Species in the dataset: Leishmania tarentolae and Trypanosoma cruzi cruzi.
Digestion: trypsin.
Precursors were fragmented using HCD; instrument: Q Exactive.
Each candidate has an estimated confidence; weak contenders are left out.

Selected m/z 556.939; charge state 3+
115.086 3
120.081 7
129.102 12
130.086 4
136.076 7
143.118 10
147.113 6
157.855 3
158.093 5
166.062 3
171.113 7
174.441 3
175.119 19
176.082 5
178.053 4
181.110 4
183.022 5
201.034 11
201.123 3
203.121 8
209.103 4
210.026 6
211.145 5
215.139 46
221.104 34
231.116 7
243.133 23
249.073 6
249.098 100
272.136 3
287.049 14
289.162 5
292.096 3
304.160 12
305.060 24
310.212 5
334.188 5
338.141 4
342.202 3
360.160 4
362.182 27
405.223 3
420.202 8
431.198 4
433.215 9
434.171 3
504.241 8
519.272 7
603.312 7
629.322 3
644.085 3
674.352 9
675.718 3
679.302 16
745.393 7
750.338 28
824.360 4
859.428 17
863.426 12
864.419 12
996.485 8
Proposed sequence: LEVMEAHNAAVAEER
Confidence: 99%
Could also be: none
Protein's organism: Leishmania tarentolae
What each peak is:
y1-NH3 158.093
y1 175.119
a2 215.139
b2 243.133
y2 304.160
b3 342.202
internal EVM 360.160
internal VMEA 431.198
y4 504.241
y5 603.312
y6 674.352
y7 745.393
y8 859.428
y9 996.485